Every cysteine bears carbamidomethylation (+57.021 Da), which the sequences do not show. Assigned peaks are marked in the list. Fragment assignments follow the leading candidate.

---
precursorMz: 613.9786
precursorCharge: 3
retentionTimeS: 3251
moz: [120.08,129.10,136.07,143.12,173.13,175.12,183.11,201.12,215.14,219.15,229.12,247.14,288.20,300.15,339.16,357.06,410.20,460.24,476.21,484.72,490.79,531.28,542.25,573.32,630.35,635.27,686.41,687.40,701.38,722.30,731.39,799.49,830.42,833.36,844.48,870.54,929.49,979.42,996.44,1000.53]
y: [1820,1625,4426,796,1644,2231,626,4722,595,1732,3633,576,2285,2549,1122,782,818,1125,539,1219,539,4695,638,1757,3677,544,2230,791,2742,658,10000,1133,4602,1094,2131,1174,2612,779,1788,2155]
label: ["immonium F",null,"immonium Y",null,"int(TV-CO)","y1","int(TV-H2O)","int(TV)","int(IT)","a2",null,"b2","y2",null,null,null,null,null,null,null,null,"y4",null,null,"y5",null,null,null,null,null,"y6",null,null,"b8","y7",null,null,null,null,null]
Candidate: VFDKNGDGYITVNELR
Estimated probability: 90%
Mods: none
Monoisotopic mass: 1838.9163 Da
Precursor mass error: -1.3 ppm
Bond coverage: 8 of 15
Observed mass: 1838.914 Da
Residues whose order the peaks leave open: V1-F2, D3-G8, N13-E14
Probably mixed in: DLAVEGNEIIR (2+), giving b2 229.12, b3 300.15, y6 701.38, y7 830.42, y8 929.49, y9 1000.53

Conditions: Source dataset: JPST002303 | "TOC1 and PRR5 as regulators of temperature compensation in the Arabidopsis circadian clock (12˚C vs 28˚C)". Source organism: Arabidopsis thaliana. The peptides result from digestion with trypsin. Spectra were acquired by HCD fragmentation; the instrument was Orbitrap Exploris 480.